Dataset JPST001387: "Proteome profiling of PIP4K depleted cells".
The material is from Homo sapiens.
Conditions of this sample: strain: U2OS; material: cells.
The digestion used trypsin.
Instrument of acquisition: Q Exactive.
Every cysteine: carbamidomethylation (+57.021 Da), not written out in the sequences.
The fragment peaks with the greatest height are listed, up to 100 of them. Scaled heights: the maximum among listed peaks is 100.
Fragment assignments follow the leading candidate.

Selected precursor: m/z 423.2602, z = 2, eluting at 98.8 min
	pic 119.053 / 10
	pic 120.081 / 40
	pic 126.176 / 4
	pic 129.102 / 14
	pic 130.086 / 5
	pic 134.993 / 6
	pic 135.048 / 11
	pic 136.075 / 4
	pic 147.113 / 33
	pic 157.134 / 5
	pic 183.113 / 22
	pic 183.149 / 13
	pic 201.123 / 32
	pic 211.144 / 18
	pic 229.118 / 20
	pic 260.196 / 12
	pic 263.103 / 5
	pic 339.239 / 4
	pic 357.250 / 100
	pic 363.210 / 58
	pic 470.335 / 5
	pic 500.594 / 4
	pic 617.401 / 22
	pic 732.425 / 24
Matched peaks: y1 +K at 147.113; y2 +L at 260.196; y3 +P at 357.250; y4 +L at 470.335; y5 +F at 617.401; y6 +D at 732.425; b2 +LD at 229.118; y1-H2O at 129.102; y1-NH3 at 130.086; y3-H2O at 339.239; a2 at 201.123; int. LP-CO at 183.149; int. LP at 211.144; int. DF at 263.103; imm F at 120.081
Best hit: LDFLPLK
Assignment confidence: 0.99
Other contenders: -
Modified residues: none
Elemental formula: C42H68N8O10
Intensity explained: 74%
Species: Homo sapiens
Neutral mass: 844.506 Da
Residues whose order the peaks leave open: none